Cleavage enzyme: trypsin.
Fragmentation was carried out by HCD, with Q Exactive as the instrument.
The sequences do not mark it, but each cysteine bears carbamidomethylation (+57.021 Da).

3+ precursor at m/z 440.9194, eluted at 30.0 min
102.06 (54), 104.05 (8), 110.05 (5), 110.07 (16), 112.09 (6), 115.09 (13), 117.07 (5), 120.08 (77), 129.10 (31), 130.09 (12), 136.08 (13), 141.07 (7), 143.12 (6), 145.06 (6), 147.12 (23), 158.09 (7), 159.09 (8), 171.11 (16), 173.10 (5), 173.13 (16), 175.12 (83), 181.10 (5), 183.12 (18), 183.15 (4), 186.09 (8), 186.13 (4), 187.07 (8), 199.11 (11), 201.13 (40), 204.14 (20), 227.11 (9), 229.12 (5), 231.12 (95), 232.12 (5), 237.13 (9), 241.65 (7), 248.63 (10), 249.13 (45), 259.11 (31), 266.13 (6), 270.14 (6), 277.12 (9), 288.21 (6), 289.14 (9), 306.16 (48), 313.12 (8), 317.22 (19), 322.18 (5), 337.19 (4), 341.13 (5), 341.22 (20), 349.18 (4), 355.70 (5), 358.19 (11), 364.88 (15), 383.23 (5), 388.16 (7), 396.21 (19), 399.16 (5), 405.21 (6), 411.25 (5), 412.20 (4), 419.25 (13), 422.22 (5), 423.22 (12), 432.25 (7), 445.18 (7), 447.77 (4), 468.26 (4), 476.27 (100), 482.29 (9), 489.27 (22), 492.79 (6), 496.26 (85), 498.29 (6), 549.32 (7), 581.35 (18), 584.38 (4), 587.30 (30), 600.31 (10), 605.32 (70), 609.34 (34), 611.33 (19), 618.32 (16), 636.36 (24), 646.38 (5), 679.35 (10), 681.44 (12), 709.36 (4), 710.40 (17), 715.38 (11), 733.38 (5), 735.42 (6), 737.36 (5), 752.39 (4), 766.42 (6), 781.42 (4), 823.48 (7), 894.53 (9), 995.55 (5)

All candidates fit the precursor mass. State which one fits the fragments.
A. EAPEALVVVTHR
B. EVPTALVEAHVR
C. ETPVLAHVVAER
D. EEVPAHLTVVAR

B
For the b and y ions, the match counts are 1 for A, 14 for B, 7 for C and 2 for D.

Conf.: 99%
Peak assignments:
102.06: a1
110.07: immonium H
112.09: immonium R-17
158.09: y1-17
175.12: y1
201.13: a2
229.12: b2
241.65: y4^2
306.16: y5^2
355.70: y6^2
364.88: y10^3
411.25: y3
447.77: y8^2
482.29: y4
489.27: y9-18^2
498.29: y9^2
611.33: b6
710.40: b7
823.48: y7
894.53: y8
995.55: y9